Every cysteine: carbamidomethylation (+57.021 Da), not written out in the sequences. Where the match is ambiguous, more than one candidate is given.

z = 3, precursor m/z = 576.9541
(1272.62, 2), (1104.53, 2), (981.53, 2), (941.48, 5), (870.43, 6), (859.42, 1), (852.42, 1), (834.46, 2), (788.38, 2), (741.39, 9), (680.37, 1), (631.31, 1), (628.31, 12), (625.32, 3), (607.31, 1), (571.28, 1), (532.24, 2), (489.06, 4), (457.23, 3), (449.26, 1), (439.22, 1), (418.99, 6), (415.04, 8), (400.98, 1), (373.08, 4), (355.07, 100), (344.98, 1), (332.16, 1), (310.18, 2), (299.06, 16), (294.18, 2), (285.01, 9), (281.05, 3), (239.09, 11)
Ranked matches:
1. EVVEPAYAEIGNYFK - 0.99
Modifications: none; Chemical formula: C81H117N17O25; Calculated monoisotopic mass: 1727.8407 Da; Explained intensity: 25%; Bond coverage: 9 of 14; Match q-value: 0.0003; From protein: WG containing repeat-containing protein (SAMN05444388_101841, A0A1M5HFM2); Protein positions: 175-189; Precursor neutral mass: 1727.840 Da; Residues the ladder does not order: E1-E4, P5-A6, F14-K15
Identified fragments: 294.18 (y2); 571.28 (y4); 628.31 (y5); 741.39 (y6); 870.43 (y7); 941.48 (y8); 1104.53 (y9); 457.23 (b4); 625.32 (b6); 788.38 (b7); 859.42 (b8); 1272.62 (b12); 852.42 (y7-H2O); 310.18 (b3-H2O); 439.22 (b4-H2O); 607.31 (b6-H2O); 332.16 (internal-PAY); 532.24 (internal-PAYAE)

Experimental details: The analysed material came from Flavobacterium johnsoniae. Cells cross-linked with DSSO, lysed in DDM, anti-GFP agarose pull-down, short SDS-PAGE stacking, in-gel trypsin digest; nanoLC C18 50 cm, Q Exactive Plus, data-dependent top-10 HCD, label-free quantification. The sample: strain: CJ1827 (streptomycin-resistant derivative of ATCC 17061); material: cell lysate; medium: Casitone Yeast Extract (CYE); extract: anti-GFP co-immunoprecipitation after DSSO cross-linking. Proteins were cut into peptides with trypsin. Note that the instrument was Q Exactive Plus. Fragments with a clear isotope pattern were recalculated as singly charged ions.